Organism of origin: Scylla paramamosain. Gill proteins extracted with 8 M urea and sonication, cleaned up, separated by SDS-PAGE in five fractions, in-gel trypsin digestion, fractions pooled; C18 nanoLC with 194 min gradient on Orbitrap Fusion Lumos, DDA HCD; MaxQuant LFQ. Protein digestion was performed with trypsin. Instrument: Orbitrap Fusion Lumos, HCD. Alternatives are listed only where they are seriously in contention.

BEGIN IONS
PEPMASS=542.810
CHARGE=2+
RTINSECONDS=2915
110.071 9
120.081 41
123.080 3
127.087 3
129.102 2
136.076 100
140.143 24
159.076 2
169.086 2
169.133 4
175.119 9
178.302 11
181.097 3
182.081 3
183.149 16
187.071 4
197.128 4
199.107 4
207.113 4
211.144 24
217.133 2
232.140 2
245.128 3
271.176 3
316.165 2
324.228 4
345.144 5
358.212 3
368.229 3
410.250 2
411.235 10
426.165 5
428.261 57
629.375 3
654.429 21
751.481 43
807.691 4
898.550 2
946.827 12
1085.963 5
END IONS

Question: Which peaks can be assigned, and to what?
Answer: [(175.119, "y1"), (232.140, "y2"), (428.261, "y4"), (271.176, "y5 2+"), (654.429, "y6"), (751.481, "y7"), (898.550, "y8"), (187.071, "b2"), (410.250, "y4-H2O"), (411.235, "y4-NH3"), (159.076, "a2"), (169.133, "internal PV-CO"), (183.149, "internal PL-CO"), (197.128, "internal PV"), (211.144, "internal PL"), (217.133, "internal FP-CO"), (245.128, "internal FP"), (324.228, "internal PLI"), (358.212, "internal FPL"), (120.081, "imm(F)")]

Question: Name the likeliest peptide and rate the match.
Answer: ADFPLIPVGR (0.99)